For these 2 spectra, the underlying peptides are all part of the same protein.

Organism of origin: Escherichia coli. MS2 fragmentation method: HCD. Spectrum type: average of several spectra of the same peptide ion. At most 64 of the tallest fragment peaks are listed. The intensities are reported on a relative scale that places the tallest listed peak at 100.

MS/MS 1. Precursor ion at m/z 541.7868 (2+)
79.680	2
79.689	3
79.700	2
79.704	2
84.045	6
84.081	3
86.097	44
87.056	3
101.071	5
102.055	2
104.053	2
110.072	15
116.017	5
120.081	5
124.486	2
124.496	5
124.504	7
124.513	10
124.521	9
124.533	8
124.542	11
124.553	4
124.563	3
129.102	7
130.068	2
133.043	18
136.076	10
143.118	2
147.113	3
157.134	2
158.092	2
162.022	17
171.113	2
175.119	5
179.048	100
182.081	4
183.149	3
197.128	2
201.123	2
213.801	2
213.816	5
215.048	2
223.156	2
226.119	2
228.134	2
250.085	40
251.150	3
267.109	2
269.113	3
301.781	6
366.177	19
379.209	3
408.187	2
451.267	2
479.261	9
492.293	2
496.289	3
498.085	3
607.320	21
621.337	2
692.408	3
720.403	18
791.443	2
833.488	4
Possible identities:
1. VEHIQILAC[+57.0215]: high, 99%
Marked peaks: y1 179.05, L/I immonium 86.10, y2 250.09, b5 607.32, b3 366.18, b6 720.40, C(cam) immonium 133.04, H immonium 110.07, b4 479.26, E-H2O immonium 84.05, Q immonium 101.07, b7 833.49, HI internal 251.15, a6 692.41, HIQ internal 379.21, E immonium 102.06, HIQI internal 492.29, a4 451.27, a2 201.12, HI-CO internal 223.16, EH internal 267.11

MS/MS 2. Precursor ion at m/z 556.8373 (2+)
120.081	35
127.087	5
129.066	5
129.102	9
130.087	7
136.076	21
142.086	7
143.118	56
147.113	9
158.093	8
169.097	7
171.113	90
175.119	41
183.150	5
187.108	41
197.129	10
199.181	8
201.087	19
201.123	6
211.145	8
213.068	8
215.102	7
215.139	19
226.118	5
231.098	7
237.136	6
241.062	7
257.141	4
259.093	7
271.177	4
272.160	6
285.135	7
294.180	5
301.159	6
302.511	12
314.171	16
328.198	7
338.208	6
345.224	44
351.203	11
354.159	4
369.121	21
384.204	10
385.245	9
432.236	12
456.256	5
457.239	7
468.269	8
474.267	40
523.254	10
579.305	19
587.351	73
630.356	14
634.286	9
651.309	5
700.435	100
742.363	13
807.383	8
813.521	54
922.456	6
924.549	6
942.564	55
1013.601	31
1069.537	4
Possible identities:
1. VAEILLEGLR: high, 99%
Marked peaks: y6 700.44, b2 171.11, y5 587.35, a2 143.12, y8 942.56, y7 813.52, y3 345.22, y1 175.12, y4 474.27, y9 1013.60, AE internal 201.09, AEI internal 314.17, y1-NH3 158.09, y3-NH3 328.20, y4-NH3 457.24, y8-H2O 924.55, a3 272.16, y5 2+ 294.18, y4-H2O 456.26, y2-NH3 271.18

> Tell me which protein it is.
Glutamine--fructose-6-phosphate aminotransferase [isomerizing] (glmS, P17169).

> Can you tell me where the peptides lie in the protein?
VAEILLEGLR (13-22), VEHIQILAC (293-301).

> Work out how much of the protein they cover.
They account for 19 of the protein's 609 residues (3%).